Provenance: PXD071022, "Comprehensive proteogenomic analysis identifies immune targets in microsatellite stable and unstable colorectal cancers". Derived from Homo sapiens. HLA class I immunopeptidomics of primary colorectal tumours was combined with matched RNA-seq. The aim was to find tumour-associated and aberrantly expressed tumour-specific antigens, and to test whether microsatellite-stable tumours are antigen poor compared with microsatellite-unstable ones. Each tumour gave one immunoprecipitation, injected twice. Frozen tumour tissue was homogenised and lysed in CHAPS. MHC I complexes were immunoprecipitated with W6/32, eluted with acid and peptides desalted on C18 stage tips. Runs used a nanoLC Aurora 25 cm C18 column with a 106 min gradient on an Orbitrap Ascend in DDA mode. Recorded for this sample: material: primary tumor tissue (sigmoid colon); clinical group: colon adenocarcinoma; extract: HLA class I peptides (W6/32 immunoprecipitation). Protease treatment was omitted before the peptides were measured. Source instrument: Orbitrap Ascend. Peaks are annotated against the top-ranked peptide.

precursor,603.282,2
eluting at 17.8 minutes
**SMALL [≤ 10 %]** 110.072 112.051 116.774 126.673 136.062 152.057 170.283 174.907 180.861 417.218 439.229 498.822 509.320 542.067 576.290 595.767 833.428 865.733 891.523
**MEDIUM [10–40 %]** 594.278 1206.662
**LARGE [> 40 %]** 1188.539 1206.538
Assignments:
110.072,immonium H
417.218,y7++
439.229,y3
576.290,y4
594.278,precursor-H2O++
833.428,y7
Match: QEDGTVHRTY
Estimated confidence: highly likely
Not ruled out: n/a
Modified residues: none
Theoretical neutral mass: 1204.5473 Da
Explained intensity: 13%
Cleavages seen: 3 of 9
From protein: Interleukin-6 receptor subunit beta (IL6ST, P40189)
Protein positions: 472-481
Order taken from the database: Q1-D3, G4-V6, R8-Y10